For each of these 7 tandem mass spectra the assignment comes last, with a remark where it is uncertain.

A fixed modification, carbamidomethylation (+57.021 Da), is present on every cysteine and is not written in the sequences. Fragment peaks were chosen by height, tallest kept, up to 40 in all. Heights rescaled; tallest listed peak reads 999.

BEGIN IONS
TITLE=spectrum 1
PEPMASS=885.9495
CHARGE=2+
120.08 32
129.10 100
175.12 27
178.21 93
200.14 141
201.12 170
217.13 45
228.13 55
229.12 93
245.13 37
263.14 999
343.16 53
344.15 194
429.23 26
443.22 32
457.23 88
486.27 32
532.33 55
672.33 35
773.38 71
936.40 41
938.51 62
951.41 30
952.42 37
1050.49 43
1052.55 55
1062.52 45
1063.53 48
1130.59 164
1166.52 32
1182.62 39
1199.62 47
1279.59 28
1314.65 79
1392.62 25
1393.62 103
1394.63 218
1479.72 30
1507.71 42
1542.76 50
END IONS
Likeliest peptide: NIDIDFNSFATPLFR with an M+1 precursor - probable
Assigned peaks:
200.14,a2
1314.65,y11
938.51,y8
1052.55,y9
532.33,y4
228.13,b2
343.16,b3
1542.76,y13
1199.62,y10
120.08,imm F
175.12,y1

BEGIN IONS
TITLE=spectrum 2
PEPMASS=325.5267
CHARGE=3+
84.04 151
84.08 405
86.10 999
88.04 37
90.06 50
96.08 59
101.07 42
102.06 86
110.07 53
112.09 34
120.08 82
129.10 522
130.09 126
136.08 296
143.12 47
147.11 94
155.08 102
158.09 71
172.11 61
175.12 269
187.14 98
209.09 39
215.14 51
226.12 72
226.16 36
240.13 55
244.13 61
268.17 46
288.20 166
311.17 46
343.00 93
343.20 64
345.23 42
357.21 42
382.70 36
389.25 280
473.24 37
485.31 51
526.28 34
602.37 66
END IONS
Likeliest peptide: none found

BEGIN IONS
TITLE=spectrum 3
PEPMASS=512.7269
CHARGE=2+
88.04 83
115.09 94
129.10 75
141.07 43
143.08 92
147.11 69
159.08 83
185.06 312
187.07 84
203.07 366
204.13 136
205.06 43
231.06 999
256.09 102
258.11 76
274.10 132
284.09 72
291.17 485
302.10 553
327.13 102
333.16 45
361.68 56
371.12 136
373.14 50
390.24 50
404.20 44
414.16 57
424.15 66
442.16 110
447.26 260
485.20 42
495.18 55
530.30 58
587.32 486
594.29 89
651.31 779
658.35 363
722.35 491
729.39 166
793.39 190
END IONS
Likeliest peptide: DDAAGM[Oxidation]GVSGK with an M+1 precursor - secure
Assigned peaks:
231.06,b2
651.31,y7
302.10,b3
722.35,y8
587.32,y7-CH4SO
291.17,y3
203.07,a2
658.35,y8-CH4SO
447.26,y5
793.39,y9
729.39,y9-CH4SO
204.13,y2
274.10,a3
115.09,int(AA-CO)
143.08,int(AA)
594.29,y6
187.07,int(DA)
88.04,a1
159.08,int(DA-CO)
258.11,int(DAA)
129.10,y1-H2O
284.09,b3-H2O
147.11,y1
530.30,y6-CH4SO
361.68,y8^2+
390.24,y4
373.14,b4
205.06,int(GM[Oxidation])

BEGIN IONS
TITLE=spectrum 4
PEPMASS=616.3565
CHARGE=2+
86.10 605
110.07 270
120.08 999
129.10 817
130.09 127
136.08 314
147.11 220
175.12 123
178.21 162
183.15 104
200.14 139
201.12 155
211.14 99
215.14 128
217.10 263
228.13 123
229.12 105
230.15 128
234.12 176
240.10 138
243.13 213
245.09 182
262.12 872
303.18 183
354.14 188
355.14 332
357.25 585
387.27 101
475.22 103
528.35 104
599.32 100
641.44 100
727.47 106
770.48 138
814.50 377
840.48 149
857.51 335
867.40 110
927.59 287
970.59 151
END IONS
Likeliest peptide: [Acetyl]-FNLSEIKPIK with an M+1 precursor - probable; alternatively [Acetyl]-FN[Deamidated]LSEIKPIK - outside chance
Deamidation and a 13C precursor both add about 1 Da.
Assigned peaks for the first candidate:
120.08,imm F
129.10,y1-H2O
86.10,imm L/I
357.25,y3
814.50,y7
927.59,y8
147.11,y1
130.09,y1-NH3
727.47,y6

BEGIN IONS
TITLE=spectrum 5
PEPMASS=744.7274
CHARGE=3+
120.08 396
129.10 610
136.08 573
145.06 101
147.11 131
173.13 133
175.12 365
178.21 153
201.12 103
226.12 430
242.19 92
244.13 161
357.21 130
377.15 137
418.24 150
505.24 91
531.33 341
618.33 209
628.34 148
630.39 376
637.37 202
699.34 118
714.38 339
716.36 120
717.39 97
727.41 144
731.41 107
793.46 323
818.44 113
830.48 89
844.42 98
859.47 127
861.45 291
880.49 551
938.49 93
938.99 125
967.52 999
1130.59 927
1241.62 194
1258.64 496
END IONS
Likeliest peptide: [Acetyl]-TVLKDN[Deamidated]FLQYSSYVIKDR - probable
Assigned peaks:
967.52,y8
1130.59,y9
136.08,imm Y
880.49,y7
1258.64,y10
120.08,imm F
630.39,y5
175.12,y1
531.33,y4
793.46,y6
1241.62,y10-NH3
244.13,int(KD)
418.24,y3
357.21,int(LKD)
242.19,int(LK)

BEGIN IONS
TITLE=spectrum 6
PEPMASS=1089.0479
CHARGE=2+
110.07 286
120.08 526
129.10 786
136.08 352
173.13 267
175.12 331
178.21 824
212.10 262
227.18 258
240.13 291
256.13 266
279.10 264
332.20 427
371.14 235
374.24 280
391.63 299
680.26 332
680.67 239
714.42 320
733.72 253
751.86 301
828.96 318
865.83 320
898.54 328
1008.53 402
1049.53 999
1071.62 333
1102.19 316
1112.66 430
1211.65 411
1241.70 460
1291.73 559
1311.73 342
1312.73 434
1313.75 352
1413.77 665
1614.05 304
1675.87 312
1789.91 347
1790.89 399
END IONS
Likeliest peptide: none found

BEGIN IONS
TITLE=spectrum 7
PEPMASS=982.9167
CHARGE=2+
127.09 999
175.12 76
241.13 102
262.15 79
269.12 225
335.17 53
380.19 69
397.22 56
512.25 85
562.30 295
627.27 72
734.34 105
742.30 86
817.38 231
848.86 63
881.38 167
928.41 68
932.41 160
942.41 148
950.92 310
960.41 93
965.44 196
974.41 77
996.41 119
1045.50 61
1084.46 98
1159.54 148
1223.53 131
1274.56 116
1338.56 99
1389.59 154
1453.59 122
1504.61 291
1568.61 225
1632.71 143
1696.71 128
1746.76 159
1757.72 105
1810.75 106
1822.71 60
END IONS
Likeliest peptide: not identified

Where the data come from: Source species: Borreliella burgdorferi. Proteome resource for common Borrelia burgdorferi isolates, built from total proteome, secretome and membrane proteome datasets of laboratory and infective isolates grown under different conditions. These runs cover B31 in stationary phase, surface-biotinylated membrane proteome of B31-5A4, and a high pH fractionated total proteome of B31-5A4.